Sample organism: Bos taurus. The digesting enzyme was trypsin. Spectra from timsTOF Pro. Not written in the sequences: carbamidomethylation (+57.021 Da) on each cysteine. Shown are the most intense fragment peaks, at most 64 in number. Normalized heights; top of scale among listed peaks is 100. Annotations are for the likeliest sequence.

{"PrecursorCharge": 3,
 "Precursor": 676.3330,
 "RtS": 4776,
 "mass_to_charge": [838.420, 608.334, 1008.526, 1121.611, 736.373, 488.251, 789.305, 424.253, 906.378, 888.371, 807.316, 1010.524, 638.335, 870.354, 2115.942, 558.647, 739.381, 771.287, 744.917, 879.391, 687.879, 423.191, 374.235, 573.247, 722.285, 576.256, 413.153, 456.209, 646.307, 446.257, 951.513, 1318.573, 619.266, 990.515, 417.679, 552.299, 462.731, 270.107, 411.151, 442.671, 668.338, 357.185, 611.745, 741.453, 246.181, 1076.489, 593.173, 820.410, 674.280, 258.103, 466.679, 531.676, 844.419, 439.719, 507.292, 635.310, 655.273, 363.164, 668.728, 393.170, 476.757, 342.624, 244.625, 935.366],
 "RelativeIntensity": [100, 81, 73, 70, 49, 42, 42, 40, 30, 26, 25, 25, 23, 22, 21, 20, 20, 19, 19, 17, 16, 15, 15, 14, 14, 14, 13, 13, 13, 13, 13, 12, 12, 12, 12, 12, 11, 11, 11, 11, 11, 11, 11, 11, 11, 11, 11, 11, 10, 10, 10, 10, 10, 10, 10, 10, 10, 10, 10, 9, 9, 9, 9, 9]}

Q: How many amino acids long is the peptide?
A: It has 19 residues.

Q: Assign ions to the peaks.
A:
ion	m/z
y2	246.181
y3	374.235
y5	608.334
y7	838.420
y8	951.513
y9	1008.526
y10	1121.611
b6	573.247
b8	807.316
b9	906.378
b11	1076.489
y7-H2O	820.410
y9-H2O	990.515
y10-H2O²⁺	552.299
b3-H2O	270.107
b8-H2O	789.305
b9-H2O	888.371
int(SFQ)	363.164

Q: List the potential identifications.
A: EGTIGDM(+15.99)SVLGITESFQVK
Estimated confidence: 99%
Next best: n/a